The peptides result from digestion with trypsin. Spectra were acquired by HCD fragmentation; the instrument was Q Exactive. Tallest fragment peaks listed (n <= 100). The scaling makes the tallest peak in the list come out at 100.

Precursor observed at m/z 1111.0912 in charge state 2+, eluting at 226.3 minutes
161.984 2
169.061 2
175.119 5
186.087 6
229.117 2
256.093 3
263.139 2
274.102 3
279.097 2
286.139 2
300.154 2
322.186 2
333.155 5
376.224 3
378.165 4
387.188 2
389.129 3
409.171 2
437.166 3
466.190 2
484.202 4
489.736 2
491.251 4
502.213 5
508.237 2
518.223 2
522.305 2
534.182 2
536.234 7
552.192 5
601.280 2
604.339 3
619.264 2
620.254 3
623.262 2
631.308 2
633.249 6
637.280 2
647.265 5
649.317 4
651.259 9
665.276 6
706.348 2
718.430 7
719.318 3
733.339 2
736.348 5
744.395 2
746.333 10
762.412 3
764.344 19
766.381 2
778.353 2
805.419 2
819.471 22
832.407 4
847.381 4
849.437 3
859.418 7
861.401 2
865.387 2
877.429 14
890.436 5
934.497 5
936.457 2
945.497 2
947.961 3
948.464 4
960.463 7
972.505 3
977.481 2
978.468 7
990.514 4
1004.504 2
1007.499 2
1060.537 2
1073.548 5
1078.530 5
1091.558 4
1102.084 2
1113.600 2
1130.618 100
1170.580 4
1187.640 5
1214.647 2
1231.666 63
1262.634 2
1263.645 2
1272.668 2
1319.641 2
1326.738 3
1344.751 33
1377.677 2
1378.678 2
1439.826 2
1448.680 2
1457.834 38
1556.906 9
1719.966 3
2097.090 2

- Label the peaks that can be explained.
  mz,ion
175.119,y1 +R
322.186,y2 +F
522.305,y4 +SL
718.430,y6 +PV
819.471,y7 +T
934.497,y8 +D
1130.618,y10 +PV
1231.666,y11 +T
1344.751,y12 +L
1457.834,y13 +L
1556.906,y14 +V
1719.966,y15 +Y
229.117,b2 +LD
286.139,b3 +G
387.188,b4 +T
502.213,b5 +D
665.276,b6 +Y
764.344,b7 +V
877.429,b8 +L
990.514,b9 +L
1091.558,b10 +T
604.339,y5-NH3
1113.600,y10-NH3
1214.647,y11-NH3
1326.738,y12-H2O
1439.826,y13-H2O
484.202,b5-H2O
647.265,b6-H2O
746.333,b7-H2O
859.418,b8-H2O
972.505,b9-H2O
1073.548,b10-H2O
637.280,a6
736.348,a7
849.437,a8
1102.084,precursor-H2O²⁺
256.093,internal DGT-H2O
263.139,internal YV
274.102,internal DGT
279.097,internal DY
376.224,internal YVL
378.165,internal DYV
389.129,internal DGTD
437.166,internal GTDY
491.251,internal DYVL

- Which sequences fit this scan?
  LDGTDYVLLTPVDTPVSLFR - 99%
Likely also present: ELTGLFLEC[Carbamidomethyl]VVAPSFSPEAR [z=2] - y6 706.348, y8 890.436, y10 1060.537, y12 1319.641, y13 1448.680